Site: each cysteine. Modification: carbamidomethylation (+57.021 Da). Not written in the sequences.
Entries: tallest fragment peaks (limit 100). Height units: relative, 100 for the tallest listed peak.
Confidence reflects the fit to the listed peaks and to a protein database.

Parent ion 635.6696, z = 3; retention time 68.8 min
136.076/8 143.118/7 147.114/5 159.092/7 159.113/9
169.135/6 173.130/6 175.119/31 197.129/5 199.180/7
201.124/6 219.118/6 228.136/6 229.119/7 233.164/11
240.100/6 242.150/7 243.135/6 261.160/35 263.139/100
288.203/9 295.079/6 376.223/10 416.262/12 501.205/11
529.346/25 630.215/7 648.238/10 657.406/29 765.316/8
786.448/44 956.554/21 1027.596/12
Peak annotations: y1+ = 175.119 | internal QL = 242.150 | internal EL = 243.135 | y2+ = 288.203 | internal M[Oxidation]M[Oxidation] = 295.079 | y3+ = 416.262 | b4-H2O+ = 501.205 | y4+ = 529.346 | b5-H2O+ = 648.238 | y5+ = 657.406 | b6+ = 765.316 | y6+ = 786.448 | y8+ = 956.554 | y9+ = 1027.596
Plausible peptides: {"EELM[Oxidation]M[Oxidation]VLAGLEQLQIR": 0.99}
Modifications: oxidation on M4 and oxidation on M5 | Molecular formula: C81H141N21O27S2 | Bond coverage: 9 of 15 | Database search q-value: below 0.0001 | Residues the ladder does not order: E1-V6, G9-L10

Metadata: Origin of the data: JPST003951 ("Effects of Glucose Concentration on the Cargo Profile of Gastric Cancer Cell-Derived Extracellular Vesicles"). This one is from Mus musculus. The digestion used trypsin. Spectrometer: Q Exactive.